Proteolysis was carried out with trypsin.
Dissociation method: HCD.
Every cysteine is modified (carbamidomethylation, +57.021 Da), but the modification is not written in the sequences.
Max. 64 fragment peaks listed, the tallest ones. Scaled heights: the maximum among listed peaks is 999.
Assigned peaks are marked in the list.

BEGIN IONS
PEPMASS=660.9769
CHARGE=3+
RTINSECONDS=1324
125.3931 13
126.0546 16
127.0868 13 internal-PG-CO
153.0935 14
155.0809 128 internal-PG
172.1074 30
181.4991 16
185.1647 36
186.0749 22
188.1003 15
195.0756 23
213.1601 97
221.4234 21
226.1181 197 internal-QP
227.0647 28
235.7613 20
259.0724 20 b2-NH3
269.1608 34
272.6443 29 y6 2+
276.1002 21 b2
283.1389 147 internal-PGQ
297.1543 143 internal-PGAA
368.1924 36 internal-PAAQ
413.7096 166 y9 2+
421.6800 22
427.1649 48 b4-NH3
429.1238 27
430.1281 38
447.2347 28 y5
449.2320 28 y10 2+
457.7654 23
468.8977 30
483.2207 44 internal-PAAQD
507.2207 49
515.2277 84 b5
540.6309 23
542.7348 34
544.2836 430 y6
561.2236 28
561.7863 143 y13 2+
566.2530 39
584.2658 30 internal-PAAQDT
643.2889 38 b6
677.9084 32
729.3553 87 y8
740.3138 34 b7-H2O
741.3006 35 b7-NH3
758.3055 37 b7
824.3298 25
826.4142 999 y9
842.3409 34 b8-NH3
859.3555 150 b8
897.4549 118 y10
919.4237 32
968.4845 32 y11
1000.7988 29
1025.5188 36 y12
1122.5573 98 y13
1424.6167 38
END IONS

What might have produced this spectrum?
1) QM[Oxidation]PAAQDTPGAAPGQPGAGSR: 0.99

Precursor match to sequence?
Calculated m/z: 660.9779; error: -1.5 ppm.

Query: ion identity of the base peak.
m/z 826.4142, ion y9, the last 9 residues (PGQPGAGSR), charge 1+.

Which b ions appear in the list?
b2, b5, b6, b7 and b8.

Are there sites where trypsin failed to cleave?
Zero.